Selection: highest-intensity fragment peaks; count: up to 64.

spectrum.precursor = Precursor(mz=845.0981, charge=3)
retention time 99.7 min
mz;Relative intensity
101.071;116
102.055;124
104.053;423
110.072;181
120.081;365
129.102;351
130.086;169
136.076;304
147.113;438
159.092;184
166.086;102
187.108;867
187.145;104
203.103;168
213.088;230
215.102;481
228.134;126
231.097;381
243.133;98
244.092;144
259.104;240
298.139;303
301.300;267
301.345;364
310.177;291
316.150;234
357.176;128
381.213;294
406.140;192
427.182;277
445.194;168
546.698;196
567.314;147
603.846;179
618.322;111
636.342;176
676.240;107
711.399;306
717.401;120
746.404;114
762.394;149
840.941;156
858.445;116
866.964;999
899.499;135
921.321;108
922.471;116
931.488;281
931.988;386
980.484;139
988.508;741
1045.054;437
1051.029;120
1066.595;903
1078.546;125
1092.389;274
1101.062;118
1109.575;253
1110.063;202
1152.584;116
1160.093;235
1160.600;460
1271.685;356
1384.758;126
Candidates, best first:
#1 N[Deamidated]VTELNEPLSNEERNLLSVAYK, 90%
Modifications: deamidation on N1
Formula: C109H177N29O40
Error: +0.7 ppm
Backbone bonds with an ion: 10 of 21
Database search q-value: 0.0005
Taxon: Mus musculus
Precursor neutral mass: 2532.272 Da
Residues the ladder does not order: N1-V2, P8-L17, S18-V19
Peak labels:
102.055	immonium E
129.102	y1-H2O+
130.086	y1-NH3+
136.076	immonium Y
147.113	y1+
187.108	a2+
203.103	int(TE-CO)
213.088	int(TE-H2O)
215.102	b2+
228.134	int(LN)
231.097	int(TE)
243.133	int(EL)
244.092	int(NE)
298.139	b3-H2O+
310.177	y2+
316.150	b3+
357.176	int(ELN)
381.213	y3+
427.182	b4-H2O+
445.194	b4+
567.314	y5+
858.445	y15-NH3++
866.964	y15++
931.488	y16++
931.988	y16++ isotope
988.508	y17++
1045.054	y18++
1101.062	y19-NH3++
1109.575	y19++
1160.093	y20++
1160.600	y20++ isotope

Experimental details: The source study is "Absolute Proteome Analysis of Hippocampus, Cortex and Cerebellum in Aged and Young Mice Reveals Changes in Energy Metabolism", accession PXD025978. The analysed material came from Mus musculus. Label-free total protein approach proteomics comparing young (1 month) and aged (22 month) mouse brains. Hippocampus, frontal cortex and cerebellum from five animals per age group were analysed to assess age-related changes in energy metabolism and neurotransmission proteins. Recorded for this sample: strain: C57BL/10J; extract: SDS lysate, MED FASP LysC and trypsin digest. The peptides come from proteins digested with trypsin. Tandem mass spectra were obtained on Q Exactive HF by means of HCD fragmentation.